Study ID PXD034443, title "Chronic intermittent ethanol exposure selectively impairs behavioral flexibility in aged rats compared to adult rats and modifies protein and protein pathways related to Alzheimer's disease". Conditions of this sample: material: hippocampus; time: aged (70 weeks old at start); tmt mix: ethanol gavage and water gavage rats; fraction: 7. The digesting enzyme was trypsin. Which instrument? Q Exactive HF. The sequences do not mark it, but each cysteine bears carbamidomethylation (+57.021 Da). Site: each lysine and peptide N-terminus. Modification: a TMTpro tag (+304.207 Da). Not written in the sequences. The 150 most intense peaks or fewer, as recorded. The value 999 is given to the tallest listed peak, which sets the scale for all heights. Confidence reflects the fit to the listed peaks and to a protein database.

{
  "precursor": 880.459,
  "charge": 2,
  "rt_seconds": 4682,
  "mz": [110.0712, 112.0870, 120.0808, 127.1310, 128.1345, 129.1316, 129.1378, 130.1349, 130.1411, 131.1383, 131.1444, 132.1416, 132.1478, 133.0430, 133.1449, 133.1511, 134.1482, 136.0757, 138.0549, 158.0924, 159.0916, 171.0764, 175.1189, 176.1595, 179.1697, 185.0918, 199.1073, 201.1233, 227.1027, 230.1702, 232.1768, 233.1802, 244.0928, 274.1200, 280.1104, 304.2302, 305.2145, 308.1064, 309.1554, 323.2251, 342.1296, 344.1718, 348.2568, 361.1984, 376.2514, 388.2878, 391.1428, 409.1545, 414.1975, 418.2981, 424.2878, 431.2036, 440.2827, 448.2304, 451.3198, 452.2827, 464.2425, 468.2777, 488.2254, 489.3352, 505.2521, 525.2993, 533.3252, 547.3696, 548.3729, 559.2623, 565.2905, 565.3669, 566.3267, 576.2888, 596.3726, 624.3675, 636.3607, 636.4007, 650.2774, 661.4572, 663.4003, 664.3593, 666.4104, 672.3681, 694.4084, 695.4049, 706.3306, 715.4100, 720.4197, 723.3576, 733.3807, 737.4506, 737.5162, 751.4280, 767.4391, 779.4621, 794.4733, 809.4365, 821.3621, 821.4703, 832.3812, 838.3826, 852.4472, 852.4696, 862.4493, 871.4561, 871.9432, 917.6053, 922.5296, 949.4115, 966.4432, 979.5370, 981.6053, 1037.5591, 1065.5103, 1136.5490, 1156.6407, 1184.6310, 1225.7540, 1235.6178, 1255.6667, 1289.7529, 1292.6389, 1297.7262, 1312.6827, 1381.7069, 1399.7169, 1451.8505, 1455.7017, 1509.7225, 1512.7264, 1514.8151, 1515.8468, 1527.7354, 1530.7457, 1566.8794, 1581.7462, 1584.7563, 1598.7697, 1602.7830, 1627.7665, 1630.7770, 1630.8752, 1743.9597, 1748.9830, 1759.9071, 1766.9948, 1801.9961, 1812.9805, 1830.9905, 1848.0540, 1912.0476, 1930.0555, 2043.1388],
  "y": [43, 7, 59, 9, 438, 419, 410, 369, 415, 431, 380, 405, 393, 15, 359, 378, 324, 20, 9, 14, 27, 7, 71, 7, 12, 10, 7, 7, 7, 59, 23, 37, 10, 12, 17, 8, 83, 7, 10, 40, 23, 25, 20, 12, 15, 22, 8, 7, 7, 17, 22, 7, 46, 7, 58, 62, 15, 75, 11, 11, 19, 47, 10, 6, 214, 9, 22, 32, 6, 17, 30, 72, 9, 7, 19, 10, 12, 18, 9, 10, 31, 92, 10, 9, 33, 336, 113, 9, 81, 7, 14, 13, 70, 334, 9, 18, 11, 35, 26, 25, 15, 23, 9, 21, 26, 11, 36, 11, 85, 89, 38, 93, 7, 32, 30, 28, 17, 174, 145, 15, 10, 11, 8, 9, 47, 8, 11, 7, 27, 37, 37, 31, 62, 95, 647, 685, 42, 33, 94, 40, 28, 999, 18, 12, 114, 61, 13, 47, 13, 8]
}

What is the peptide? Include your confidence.
YGVAVQDFAGSWR
Assignment confidence: secure
Alternatives: none

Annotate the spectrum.
112.0870 [imm(R-NH3)]; 120.0808 [imm(F)]; 127.1310 [reporter]; 128.1345 [reporter]; 129.1316 [reporter]; 129.1378 [reporter]; 130.1349 [reporter]; 130.1411 [reporter]; 131.1383 [reporter]; 131.1444 [reporter]; 132.1416 [reporter]; 132.1478 [reporter]; 133.1449 [reporter]; 133.1511 [reporter]; 134.1482 [reporter]; 136.0757 [imm(Y)]; 158.0924 [y1-NH3+]; 159.0916 [imm(W)]; 175.1189 [y1+]; 305.2145 [intact tag]; 344.1718 [y2-NH3+]; 361.1984 [y2+]; 414.1975 [AVQD internal]; 431.2036 [y3-NH3+]; 440.2827 [a1+]; 448.2304 [y3+]; 468.2777 [b1+]; 488.2254 [y4-NH3+]; 505.2521 [y4+]; 525.2993 [b2+]; 559.2623 [y5-NH3+]; 576.2888 [y5+]; 596.3726 [a3+]; 624.3675 [b3+]; 695.4049 [b4+]; 706.3306 [y6-NH3+]; 723.3576 [y6+]; 794.4733 [b5+]; 821.3621 [y7-NH3+]; 838.3826 [y7+]; 871.4561 [precursor-H2O++]; 871.9432 [precursor-NH3++]; 922.5296 [b6+]; 949.4115 [y8-NH3+]; 966.4432 [y8+]; 1037.5591 [b7+]; 1065.5103 [y9+]; 1136.5490 [y10+]; 1184.6310 [b8+]; 1235.6178 [y11+]; 1255.6667 [b9+]; 1292.6389 [y12+]; 1312.6827 [b10+]; 1381.7069 [b11-H2O+]; 1399.7169 [b11+]; 1759.9071 [precursor+]

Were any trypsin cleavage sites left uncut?
There are none.

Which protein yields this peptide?
Calmin (Clmn, A0A8I5ZQ75), residues 204 to 216; it is shared, with other genes numbering 1.

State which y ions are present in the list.
y1, y2, y3, y4, y5, y6, y7, y8, y9, y10, y11 and y12.

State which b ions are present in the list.
b1, b2, b3, b4, b5, b6, b7, b8, b9, b10 and b11.